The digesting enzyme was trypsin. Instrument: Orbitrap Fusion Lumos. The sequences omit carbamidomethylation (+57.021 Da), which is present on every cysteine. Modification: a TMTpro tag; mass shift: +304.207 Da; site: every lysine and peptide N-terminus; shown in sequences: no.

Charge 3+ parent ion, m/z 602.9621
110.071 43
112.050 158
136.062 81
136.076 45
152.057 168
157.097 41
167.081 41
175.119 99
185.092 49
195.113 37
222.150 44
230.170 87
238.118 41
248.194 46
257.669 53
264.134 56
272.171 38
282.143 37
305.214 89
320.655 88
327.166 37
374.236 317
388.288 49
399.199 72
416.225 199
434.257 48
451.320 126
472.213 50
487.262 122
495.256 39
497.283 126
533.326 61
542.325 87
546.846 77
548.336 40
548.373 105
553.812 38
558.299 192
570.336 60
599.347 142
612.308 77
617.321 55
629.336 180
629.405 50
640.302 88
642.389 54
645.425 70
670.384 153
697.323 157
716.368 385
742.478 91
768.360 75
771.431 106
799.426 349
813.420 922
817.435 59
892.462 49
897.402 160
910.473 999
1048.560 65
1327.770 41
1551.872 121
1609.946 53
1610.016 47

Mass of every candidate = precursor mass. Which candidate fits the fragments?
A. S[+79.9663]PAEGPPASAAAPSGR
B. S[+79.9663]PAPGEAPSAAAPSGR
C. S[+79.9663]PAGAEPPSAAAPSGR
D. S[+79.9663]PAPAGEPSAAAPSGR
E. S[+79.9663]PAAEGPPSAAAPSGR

C = S[+79.9663]PAGAEPPSAAAPSGR. Matches (b and y ions) = 8 for A, 9 for B, 13 for C, 9 for D and 11 for E.

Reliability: confident, 99%
Annotation:
y1 +R 175.12
y4 +PSG 416.23
y5 +A 487.26
y6 +A 558.30
y7 +A 629.34
y8 +S 716.37
y9 +P 813.42
y10 +P 910.47
b1 +S[+79.9663] 472.21
b3 +PA 640.30
b4 +G 697.32
b5 +A 768.36
b6 +E 897.40
y4-NH3 399.20
y10-H2O 892.46
b3-H3PO4 542.33
b4-H3PO4 599.35
b5-H3PO4 670.38
b6-H3PO4 799.43
a3 612.31
internal PS-CO 157.10
internal PS-H2O 167.08
internal PS 185.09
internal PP 195.11
internal PPS-H2O 264.13
internal PPS 282.14
internal PSAA 327.17
internal PPSAAA 495.26
whole tag 305.21